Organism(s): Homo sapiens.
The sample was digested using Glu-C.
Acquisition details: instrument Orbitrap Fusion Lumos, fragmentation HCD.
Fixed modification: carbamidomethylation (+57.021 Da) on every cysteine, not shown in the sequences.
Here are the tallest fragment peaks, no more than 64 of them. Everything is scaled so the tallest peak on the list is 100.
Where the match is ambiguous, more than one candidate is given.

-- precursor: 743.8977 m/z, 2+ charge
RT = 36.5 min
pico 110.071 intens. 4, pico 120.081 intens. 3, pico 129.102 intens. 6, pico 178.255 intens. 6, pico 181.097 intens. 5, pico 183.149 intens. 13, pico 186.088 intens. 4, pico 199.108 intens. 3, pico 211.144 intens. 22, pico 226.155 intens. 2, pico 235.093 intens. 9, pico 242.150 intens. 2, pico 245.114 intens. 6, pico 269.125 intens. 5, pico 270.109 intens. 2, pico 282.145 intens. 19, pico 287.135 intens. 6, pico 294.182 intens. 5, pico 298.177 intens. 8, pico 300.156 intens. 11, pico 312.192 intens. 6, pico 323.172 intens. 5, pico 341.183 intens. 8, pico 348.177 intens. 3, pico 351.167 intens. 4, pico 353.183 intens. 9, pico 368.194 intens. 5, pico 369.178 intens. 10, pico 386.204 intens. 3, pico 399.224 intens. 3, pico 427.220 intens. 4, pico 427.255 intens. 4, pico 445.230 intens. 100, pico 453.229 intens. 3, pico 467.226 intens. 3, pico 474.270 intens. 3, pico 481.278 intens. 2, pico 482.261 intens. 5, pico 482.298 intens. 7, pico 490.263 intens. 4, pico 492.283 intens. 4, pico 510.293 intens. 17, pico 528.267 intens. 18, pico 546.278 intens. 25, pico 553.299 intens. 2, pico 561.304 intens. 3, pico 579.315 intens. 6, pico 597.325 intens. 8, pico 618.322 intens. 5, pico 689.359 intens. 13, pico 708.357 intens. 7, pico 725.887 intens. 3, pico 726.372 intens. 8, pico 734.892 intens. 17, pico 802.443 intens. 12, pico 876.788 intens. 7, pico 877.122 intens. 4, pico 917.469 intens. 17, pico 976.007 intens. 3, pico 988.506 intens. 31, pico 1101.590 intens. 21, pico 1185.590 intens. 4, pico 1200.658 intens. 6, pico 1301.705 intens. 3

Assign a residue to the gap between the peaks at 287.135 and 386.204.
A difference of 99.069 is observed; it matches valine (V), residue mass 99.068.

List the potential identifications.
1. QGTVLADIAQSRVE (confidence 99%)

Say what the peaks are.
| m/z | ion |
|---|---|
| 186.09 | b2 |
| 269.13 | b3-H2O |
| 270.11 | b3-NH3 |
| 287.14 | b3 |
| 300.16 | internal LAD |
| 368.19 | b4-H2O |
| 369.18 | b4-NH3 |
| 386.20 | b4 |
| 399.22 | internal VLAD |
| 481.28 | b5-H2O |
| 482.26 | b5-NH3 |
| 490.26 | y4 |
| 553.30 | b6-NH3 |
| 618.32 | y5 |
| 689.36 | y6 |
| 734.89 | prec-H2O²⁺ |
| 802.44 | y7 |
| 917.47 | y8 |
| 988.51 | y9 |
| 1101.59 | y10 |
| 1200.66 | y11 |
| 1301.71 | y12 |